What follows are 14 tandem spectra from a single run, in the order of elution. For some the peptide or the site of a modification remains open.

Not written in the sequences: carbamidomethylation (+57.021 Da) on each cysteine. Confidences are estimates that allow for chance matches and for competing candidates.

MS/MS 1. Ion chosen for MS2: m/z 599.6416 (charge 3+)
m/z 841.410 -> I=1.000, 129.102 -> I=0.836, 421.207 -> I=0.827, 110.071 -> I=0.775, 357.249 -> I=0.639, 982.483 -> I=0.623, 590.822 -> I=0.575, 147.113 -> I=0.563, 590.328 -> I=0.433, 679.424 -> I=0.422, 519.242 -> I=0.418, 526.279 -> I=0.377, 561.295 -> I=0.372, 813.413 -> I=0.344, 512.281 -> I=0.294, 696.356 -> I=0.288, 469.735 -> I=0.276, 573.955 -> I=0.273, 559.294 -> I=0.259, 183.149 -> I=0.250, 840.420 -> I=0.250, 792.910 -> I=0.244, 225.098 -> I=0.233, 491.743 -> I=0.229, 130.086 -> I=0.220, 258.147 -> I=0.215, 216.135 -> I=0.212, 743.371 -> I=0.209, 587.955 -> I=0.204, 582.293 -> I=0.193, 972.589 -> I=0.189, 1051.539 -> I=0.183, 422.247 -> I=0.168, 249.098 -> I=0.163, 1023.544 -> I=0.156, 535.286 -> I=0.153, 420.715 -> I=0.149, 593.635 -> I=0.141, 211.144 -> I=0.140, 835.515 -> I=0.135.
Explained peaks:
| m/z | ion |
|---|---|
| 110.07 | Imm-H |
| 129.10 | y1-H2O |
| 130.09 | y1-NH3 |
| 147.11 | y1 |
| 258.15 | y2-NH3 |
| 422.25 | y3 |
| 559.29 | y4 |
| 561.30 | y14+++ |
| 593.64 | p-NH3+++ |
| 696.36 | y5 |
| 743.37 | y12++ |
| 792.91 | y13++ |
Potential peptides:
#1 NPVERPGNVHHHFQK picked at isotope +1: 0.85
#2 other: 0.15

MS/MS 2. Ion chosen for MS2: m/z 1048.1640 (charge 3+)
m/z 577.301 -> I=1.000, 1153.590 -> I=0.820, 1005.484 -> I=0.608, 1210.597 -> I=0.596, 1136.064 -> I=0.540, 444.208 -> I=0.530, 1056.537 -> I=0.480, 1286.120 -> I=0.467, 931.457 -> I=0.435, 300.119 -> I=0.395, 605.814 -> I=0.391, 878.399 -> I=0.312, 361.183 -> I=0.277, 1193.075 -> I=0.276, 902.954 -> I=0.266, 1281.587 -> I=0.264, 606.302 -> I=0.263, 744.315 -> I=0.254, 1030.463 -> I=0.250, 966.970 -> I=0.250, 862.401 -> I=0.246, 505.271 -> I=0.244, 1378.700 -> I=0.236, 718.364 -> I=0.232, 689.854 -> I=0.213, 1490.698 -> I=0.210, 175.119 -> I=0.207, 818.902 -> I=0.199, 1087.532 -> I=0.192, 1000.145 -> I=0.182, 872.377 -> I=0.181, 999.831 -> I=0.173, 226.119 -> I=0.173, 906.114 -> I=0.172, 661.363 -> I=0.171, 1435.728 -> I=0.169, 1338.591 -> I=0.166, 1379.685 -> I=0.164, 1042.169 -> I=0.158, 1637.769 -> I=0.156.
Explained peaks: none made
Potential peptides: unknown

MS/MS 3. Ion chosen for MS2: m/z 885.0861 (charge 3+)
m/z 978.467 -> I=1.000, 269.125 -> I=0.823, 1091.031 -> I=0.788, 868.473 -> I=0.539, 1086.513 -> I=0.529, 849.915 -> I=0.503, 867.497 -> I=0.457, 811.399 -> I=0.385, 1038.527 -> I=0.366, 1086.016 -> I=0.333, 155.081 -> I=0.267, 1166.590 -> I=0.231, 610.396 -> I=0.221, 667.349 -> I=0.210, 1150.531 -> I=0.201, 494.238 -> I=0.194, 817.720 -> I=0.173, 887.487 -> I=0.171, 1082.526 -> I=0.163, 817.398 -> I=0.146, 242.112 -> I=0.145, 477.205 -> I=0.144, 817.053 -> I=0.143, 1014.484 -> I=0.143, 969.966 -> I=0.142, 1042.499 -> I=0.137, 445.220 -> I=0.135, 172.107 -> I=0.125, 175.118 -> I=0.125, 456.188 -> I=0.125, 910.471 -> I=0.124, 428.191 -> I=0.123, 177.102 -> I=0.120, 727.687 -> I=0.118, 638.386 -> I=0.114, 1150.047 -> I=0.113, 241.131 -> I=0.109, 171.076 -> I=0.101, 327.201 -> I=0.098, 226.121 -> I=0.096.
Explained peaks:
| m/z | ion |
|---|---|
| 155.08 | internal PG |
| 171.08 | internal P(+15.99)G |
| 175.12 | y1 |
| 177.10 | a2 |
| 242.11 | internal GAP(+15.99) |
| 269.13 | internal PGN |
| 456.19 | b5-NH3 |
| 494.24 | internal PGNPGA |
| 667.35 | y7 |
| 811.40 | y9 |
| 817.05 | y28+++ |
| 849.92 | y19++ |
| 910.47 | y10 |
| 978.47 | y22++ |
| 1038.53 | y12 |
| 1042.50 | y24++ |
| 1091.03 | y25++ |
| 1166.59 | y13 |
Potential peptides:
#1 GFPGNPGAP(+15.99)GSP(+15.99)GPAGHQGAVGSP(+15.99)GPAGPR: 0.30
#2 other: 0.70

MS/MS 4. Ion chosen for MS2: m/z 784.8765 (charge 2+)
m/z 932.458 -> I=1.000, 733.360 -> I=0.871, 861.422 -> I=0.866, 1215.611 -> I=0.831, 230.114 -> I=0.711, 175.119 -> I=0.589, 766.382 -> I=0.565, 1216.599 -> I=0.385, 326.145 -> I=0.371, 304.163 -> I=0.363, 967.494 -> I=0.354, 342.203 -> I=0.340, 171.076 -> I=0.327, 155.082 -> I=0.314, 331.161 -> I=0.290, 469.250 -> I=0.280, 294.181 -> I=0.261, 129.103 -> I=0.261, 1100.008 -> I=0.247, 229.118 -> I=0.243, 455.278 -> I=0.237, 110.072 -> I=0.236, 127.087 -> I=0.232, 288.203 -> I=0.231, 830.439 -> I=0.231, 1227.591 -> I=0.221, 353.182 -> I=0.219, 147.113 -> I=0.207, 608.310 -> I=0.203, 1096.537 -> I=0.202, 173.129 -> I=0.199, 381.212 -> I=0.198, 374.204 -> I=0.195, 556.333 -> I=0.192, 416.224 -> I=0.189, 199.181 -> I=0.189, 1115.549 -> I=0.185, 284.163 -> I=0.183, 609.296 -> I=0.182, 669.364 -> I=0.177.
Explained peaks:
| m/z | ion |
|---|---|
| 110.07 | Imm-H |
| 175.12 | y1 |
| 304.16 | y2 |
| 830.44 | y7 |
| 967.49 | y8 |
| 1096.54 | y9 |
| 1227.59 | y10 |
Potential peptides:
#1 SGPVMEHALLNDER picked at isotope +1: 0.90

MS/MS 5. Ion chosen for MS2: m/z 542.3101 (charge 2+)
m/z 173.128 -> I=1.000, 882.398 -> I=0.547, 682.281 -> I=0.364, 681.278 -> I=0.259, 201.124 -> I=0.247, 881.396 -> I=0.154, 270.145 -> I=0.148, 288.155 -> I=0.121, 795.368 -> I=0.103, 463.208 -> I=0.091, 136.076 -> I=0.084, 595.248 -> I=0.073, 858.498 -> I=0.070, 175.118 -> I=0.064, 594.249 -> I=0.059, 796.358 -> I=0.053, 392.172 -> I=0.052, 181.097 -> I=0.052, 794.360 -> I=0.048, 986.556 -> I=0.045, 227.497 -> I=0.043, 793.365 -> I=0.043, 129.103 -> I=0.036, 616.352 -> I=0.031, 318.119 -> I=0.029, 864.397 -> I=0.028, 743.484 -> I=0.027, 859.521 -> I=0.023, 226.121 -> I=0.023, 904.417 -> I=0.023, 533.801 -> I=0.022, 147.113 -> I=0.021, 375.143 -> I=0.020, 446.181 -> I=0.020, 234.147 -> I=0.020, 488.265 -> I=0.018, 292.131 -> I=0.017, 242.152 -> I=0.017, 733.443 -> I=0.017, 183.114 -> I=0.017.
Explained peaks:
| m/z | ion |
|---|---|
| 175.12 | y1 |
| 226.12 | b2 |
| 533.80 | p-NH3++ |
| 743.48 | y7 |
| 858.50 | y8 |
| 986.56 | y9 |
Potential peptides:
#1 PQDGVTVLVR: 0.55
#2 other: 0.45

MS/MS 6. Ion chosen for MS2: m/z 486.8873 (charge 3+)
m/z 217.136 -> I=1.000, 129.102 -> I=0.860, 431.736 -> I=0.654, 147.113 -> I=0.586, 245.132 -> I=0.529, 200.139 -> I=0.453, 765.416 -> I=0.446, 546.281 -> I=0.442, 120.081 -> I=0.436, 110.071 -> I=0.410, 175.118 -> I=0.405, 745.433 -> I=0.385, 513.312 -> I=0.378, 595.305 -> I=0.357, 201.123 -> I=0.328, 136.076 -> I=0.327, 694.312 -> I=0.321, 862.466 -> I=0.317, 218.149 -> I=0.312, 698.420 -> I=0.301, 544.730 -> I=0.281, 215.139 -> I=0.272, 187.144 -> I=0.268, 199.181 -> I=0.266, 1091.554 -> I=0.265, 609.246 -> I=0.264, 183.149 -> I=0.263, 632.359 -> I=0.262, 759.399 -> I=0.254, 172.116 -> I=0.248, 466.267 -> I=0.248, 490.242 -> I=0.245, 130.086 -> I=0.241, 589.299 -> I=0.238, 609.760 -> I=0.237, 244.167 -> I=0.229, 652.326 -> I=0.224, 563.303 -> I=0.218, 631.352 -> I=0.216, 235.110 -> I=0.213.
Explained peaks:
| m/z | ion |
|---|---|
| 175.12 | y1 |
| 544.73 | y9++ |
| 609.25 | y10++ |
| 694.31 | y12++ |
Potential peptides:
#1 AGLESTLAETECR + a sodium ion in place of a proton (+21.982 Da) (site open): 0.30
#2 KM(+15.99)RNCSQDFEK: 0.15
#3 other: 0.55

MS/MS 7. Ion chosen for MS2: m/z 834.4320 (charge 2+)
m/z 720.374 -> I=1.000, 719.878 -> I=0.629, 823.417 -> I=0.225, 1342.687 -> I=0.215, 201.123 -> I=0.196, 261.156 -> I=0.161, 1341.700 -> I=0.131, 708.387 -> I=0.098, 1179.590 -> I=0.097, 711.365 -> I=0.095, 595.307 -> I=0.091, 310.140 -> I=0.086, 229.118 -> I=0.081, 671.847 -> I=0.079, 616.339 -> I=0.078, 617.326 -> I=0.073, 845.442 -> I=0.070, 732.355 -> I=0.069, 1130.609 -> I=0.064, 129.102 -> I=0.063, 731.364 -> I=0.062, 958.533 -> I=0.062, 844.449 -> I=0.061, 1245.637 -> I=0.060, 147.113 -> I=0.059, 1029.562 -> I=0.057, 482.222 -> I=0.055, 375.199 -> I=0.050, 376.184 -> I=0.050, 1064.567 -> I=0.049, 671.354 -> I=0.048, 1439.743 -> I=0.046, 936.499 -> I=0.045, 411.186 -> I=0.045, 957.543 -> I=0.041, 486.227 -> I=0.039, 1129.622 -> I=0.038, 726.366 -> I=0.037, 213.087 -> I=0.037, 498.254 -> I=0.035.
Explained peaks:
| m/z | ion |
|---|---|
| 129.10 | y1-H2O |
| 147.11 | y1 |
| 201.12 | a2 |
| 213.09 | internal PD |
| 229.12 | b2 |
| 261.16 | y2 |
| 310.14 | internal PPD |
| 376.18 | y3 |
| 411.19 | internal PPDT |
| 498.25 | internal PDTAL |
| 595.31 | internal PPDTAL |
| 617.33 | y5 |
| 671.85 | y12++ |
| 711.37 | y13-H2O++ |
| 720.37 | y13++ |
| 732.36 | y6 |
| 823.42 | b8 |
| 845.44 | y7 |
| 936.50 | b9 |
| 1029.56 | y9 |
| 1130.61 | y10 |
| 1245.64 | y11 |
| 1342.69 | y12 |
| 1439.74 | y13 |
Potential peptides:
#1 DLPPDTALLDLQN(+0.98)NK: 0.90

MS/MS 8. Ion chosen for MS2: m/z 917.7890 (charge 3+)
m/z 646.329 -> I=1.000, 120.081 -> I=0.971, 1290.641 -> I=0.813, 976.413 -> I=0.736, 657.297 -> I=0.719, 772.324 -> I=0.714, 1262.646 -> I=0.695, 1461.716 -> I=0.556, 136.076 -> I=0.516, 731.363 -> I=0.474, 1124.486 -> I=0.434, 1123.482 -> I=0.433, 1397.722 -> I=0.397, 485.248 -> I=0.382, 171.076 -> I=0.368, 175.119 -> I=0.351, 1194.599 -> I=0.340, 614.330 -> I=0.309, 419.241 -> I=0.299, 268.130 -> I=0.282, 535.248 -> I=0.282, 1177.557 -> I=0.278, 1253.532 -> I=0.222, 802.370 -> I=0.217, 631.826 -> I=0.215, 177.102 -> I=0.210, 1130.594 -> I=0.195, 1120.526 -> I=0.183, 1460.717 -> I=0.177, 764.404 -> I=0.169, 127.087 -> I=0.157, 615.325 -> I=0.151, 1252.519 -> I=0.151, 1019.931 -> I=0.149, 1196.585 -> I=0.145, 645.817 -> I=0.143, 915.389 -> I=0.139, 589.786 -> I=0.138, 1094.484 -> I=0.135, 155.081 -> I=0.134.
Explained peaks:
| m/z | ion |
|---|---|
| 120.08 | Imm-F |
| 127.09 | a2 |
| 155.08 | b2 |
| 171.08 | internal P(+15.99)G |
| 175.12 | y1 |
| 268.13 | b3 |
| 419.24 | y3 |
| 614.33 | y11-CH4SO++ |
| 645.82 | b14++ |
| 646.33 | y11++ |
| 731.36 | y13++ |
| 764.40 | b8 |
| 1120.53 | b12 |
| 1130.59 | y10-CH4SO |
| 1177.56 | b13 |
| 1194.60 | y10 |
| 1262.65 | a14 |
| 1290.64 | b14 |
| 1397.72 | y13-CH4SO |
| 1460.72 | b16 |
| 1461.72 | y13 |
Potential peptides:
#1 GPP(+15.99)GRP(+15.99)GLP(+15.99)GADGLP(+15.99)GPP(+15.99)GTM(+15.99)LMLPFR: 0.30
#2 other: 0.70

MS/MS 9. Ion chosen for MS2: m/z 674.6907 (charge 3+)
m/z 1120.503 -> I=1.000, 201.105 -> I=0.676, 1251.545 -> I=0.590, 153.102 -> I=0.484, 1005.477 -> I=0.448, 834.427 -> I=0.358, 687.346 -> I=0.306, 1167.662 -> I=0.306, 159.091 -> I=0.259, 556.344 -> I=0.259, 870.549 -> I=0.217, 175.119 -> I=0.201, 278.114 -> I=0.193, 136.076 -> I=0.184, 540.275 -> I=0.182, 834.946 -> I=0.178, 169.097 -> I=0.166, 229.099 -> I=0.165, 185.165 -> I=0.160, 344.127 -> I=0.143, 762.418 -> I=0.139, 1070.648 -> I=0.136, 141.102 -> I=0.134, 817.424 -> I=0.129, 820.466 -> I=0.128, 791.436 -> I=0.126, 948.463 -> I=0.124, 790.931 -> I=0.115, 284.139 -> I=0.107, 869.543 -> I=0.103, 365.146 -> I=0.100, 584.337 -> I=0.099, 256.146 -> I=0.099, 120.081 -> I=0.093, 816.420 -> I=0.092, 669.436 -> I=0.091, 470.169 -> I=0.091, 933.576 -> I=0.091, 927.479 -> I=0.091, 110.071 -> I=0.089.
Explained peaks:
| m/z | ion |
|---|---|
| 110.07 | Imm-H |
| 120.08 | Imm-F |
| 141.10 | a2 |
| 159.09 | Imm-W |
| 169.10 | b2 |
| 175.12 | y1 |
| 584.34 | y10++ |
| 762.42 | y14++ |
| 790.93 | y15++ |
| 791.44 | y15++ iso1 |
| 820.47 | y7 |
| 927.48 | y17++ |
| 1167.66 | y10 |
Potential peptides:
#1 APWSGPGTTPHLQSIFLGR: 0.90

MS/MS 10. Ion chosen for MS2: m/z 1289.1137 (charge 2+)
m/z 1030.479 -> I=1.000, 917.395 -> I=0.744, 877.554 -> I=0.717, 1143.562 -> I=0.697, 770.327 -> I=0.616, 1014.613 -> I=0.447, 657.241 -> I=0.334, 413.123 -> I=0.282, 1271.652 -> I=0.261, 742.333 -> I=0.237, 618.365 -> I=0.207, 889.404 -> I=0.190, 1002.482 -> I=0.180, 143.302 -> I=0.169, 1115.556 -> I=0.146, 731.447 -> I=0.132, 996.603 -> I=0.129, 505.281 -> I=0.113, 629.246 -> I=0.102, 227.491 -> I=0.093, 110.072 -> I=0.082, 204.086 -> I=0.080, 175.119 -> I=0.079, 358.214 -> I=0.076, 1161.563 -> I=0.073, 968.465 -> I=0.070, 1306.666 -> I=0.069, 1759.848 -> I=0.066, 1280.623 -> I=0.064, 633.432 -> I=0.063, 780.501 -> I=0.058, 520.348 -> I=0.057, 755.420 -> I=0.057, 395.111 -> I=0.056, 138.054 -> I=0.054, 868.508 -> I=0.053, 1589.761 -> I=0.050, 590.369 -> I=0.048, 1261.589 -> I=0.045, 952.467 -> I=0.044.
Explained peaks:
| m/z | ion |
|---|---|
| 110.07 | Imm-H |
| 175.12 | y1 |
| 1261.59 | y10 |
| 1589.76 | y13 |
| 1759.85 | y15 |
Potential peptides:
#1 YTEHSTVGLAQ(+0.98)QWDQLDQLGMR: 0.20
#2 YTEHSTVGLAQQ(+0.98)WDQLDQLGMR: 0.15
#3 YTEHSTVGLAQQWDQLDQLGMR picked at isotope +1: 0.10
#4 other: 0.55

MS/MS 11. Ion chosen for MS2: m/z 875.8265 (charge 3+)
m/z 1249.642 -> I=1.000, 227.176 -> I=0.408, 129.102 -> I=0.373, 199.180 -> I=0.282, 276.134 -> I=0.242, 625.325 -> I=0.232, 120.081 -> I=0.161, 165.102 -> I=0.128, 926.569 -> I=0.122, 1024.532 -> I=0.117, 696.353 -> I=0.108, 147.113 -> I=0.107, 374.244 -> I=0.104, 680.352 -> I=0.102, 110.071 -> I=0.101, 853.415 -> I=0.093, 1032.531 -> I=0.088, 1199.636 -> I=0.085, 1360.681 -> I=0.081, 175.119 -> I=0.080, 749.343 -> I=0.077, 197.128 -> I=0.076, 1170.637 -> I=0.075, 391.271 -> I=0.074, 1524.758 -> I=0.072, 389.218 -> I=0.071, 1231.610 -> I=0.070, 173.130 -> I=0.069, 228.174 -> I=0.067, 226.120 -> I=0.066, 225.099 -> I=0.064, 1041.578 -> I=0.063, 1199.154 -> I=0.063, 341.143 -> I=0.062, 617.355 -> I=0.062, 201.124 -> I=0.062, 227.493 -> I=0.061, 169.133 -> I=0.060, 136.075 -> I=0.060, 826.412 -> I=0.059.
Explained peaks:
| m/z | ion |
|---|---|
| 110.07 | Imm-H |
| 129.10 | y1-H2O |
| 147.11 | y1 |
| 228.17 | b2 |
| 617.36 | y6 |
| 926.57 | y9 |
| 1032.53 | b9 |
| 1041.58 | y10 |
| 1170.64 | y11 |
| 1199.15 | y22++ |
Potential peptides:
#1 VKGWVNPNHPVLLEDPVLSAIAQK picked at isotope +1: 0.90

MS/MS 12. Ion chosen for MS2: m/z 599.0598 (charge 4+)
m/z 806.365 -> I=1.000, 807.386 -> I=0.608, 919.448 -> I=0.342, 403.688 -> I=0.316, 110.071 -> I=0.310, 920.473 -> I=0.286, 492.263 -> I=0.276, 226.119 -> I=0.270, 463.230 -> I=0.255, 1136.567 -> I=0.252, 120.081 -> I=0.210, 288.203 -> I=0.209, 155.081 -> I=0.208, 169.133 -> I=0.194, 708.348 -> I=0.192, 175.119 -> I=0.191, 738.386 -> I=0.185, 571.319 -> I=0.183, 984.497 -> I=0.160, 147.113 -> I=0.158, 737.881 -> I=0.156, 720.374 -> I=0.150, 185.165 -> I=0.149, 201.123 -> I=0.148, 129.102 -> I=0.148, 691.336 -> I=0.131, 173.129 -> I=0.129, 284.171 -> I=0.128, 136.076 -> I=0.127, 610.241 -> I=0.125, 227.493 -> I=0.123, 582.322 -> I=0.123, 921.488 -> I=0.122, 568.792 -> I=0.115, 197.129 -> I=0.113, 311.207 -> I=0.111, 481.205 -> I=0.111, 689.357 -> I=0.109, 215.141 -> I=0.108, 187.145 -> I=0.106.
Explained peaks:
| m/z | ion |
|---|---|
| 110.07 | Imm-H |
| 129.10 | y1-H2O |
| 147.11 | y1 |
| 155.08 | internal PG |
| 169.13 | a2 |
| 173.13 | internal LS-CO |
| 197.13 | b2 |
| 201.12 | internal LS |
| 226.12 | internal PGA |
| 284.17 | y2 |
| 403.69 | b7++ |
| 463.23 | b4 |
| 481.21 | internal HLDD |
| 492.26 | y4 |
| 568.79 | y10++ |
| 689.36 | y13++ |
| 691.34 | b6 |
| 720.37 | y6 |
| 737.88 | y14++ |
| 738.39 | y14++ iso1 |
| 806.37 | b7 |
| 919.45 | b8 |
| 1136.57 | y10 |
Potential peptides:
#1 (+26.02)-AVEHLDDLPGALSELSDLHAHK: 0.80
#2 other: 0.20

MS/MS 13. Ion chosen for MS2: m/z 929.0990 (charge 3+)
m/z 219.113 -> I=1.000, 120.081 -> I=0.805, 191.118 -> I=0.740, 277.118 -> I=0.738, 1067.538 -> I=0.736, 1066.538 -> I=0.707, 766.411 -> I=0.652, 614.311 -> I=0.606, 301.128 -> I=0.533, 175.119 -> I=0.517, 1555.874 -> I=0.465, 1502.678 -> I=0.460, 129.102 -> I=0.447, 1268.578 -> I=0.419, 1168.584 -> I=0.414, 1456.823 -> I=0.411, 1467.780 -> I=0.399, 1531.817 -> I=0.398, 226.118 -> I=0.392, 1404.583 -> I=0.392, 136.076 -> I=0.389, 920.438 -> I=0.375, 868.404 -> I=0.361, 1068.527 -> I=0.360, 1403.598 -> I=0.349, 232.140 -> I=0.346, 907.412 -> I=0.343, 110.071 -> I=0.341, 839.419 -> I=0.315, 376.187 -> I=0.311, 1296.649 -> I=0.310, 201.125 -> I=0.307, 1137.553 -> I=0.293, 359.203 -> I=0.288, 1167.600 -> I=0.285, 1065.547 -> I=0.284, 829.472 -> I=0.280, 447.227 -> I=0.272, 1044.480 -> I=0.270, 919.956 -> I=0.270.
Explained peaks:
| m/z | ion |
|---|---|
| 110.07 | Imm-H |
| 120.08 | Imm-F |
| 175.12 | y1 |
| 191.12 | a2 |
| 219.11 | b2 |
| 232.14 | y2 |
| 907.41 | y8 |
| 1044.48 | y9 |
| 1403.60 | y12 |
| 1502.68 | y13 |
Potential peptides:
#1 AFVSGFDGSAGTAIVTEEHAAMWTDGR picked at isotope +2: 0.90

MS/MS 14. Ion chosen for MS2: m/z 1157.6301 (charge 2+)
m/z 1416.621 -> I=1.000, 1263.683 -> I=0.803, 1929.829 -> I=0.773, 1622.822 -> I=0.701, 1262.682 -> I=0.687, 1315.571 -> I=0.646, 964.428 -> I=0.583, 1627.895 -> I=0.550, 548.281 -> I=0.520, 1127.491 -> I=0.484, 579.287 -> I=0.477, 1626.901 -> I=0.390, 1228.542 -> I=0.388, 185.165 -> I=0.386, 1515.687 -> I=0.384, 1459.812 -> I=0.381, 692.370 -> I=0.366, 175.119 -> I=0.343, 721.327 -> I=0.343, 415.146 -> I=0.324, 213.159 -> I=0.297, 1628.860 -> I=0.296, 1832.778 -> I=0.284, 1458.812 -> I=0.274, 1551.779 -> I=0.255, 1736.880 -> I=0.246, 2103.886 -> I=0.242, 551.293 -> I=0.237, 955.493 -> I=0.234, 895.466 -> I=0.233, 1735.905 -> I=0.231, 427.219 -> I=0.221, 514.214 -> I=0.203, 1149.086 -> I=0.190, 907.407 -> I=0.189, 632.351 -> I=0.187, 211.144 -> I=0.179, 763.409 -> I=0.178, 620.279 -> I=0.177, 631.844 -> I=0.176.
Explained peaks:
| m/z | ion |
|---|---|
| 175.12 | y1 |
| 632.35 | y11++ |
| 1263.68 | y11 |
| 1459.81 | y13 |
| 1627.90 | y15 |
Potential peptides:
#1 FIPLSEPAPVPPIPN(+0.98)EQQLAR: 0.25
#2 FIPLSEPAPVPPIPNEQQLAR picked at isotope +1: 0.10
#3 other: 0.65

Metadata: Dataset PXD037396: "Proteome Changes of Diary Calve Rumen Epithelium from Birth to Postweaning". Derived from Bos taurus. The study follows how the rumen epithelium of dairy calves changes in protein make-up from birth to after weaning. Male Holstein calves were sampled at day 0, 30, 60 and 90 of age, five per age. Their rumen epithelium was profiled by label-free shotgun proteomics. Experimental condition: strain: Holstein; material: rumen epithelium. The digestion used trypsin. Fragmentation was carried out by HCD, with Q Exactive HF as the instrument.